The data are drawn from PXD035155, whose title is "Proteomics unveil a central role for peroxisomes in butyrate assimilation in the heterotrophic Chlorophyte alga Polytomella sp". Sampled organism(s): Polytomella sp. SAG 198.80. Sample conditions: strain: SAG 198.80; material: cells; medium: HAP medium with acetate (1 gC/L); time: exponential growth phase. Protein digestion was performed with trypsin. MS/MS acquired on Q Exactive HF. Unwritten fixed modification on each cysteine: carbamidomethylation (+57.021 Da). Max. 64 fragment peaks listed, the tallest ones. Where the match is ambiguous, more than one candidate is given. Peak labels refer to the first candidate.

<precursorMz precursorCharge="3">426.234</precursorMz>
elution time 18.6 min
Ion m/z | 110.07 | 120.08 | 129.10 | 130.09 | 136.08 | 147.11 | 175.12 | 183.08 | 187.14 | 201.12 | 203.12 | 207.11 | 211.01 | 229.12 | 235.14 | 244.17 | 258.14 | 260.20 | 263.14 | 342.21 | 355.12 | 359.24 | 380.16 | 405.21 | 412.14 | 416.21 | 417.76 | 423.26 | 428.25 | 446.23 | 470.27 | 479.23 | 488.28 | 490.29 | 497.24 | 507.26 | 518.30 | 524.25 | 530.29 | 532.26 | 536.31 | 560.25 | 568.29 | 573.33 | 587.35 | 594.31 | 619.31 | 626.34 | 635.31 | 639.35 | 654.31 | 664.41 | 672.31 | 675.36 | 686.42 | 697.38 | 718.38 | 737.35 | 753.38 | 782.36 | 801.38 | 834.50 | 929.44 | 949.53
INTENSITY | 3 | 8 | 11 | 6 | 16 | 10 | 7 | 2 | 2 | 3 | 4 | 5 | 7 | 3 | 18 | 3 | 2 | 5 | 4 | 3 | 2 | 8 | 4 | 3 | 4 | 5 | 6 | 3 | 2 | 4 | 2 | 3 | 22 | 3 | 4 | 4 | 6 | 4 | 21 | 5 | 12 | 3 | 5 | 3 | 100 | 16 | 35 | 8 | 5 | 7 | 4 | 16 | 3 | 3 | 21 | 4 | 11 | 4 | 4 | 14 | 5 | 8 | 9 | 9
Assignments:
m/z 147.11: y1
m/z 260.20: y2
m/z 536.31: y4
m/z 664.41: y5
m/z 834.50: y7
m/z 417.76: y7^2
m/z 949.53: y8
m/z 129.10: y1-H2O
m/z 130.09: y1-NH3
m/z 518.30: y4-H2O
m/z 530.29: y9-H2O^2
m/z 183.08: b2-NH3
m/z 405.21: internal-KEF
m/z 120.08: F immonium
Peptide: AQQDGIKEFIK
Chance of being right: 0.99
Alternatives: nothing close
Formula: C57H93N15O18; Calculated monoisotopic mass: 1275.6823 Da; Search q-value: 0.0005; Protein: Uncharacterized protein (PPAR00522_LOCUS14434, A0A7S0YJM7); Protein positions: 13-23; Observed mass: 1275.680 Da; Order taken from the database: A1-Q3, G5-I6, E8-F9